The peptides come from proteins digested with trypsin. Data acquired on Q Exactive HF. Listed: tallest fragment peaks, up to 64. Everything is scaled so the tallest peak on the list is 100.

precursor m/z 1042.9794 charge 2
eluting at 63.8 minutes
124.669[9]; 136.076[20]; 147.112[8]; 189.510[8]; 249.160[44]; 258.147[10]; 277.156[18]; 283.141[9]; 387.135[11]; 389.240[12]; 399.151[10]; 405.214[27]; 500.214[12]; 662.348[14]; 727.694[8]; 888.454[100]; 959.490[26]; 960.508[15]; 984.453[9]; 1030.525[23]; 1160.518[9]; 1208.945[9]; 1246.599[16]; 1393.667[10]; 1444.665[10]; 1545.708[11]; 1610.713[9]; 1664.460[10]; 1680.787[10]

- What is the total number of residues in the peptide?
  18 residues.

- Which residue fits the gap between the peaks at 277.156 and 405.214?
  Gap: 128.058 | Match: glutamine (Q) | Residue mass: 128.059

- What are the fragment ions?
  147.112 → y1 +K
389.240 → y3 +LE
662.348 → y5 +C[Carbamidomethyl]I
888.454 → y7 +PE
959.490 → y8 +A
1030.525 → y9 +A
1246.599 → y11 +SE
277.156 → b2 +YI
405.214 → b3 +Q
258.147 → y2-H2O
1444.665 → y13-CH4SO
1545.708 → y14-CH4SO
249.160 → a2
387.135 → int(PEC[Carbamidomethyl])
500.214 → int(PEC[Carbamidomethyl]I)
136.076 → imm(Y)

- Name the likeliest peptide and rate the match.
  YIQATDM[Oxidation]SEAAPEC[Carbamidomethyl]ILEK
Confidence in the match: almost certain

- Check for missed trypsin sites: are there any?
  Missed cleavages: none.

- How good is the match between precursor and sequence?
  theoretical_mz=1042.9794; error=0.0 ppm.

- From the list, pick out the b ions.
  b2 and b3.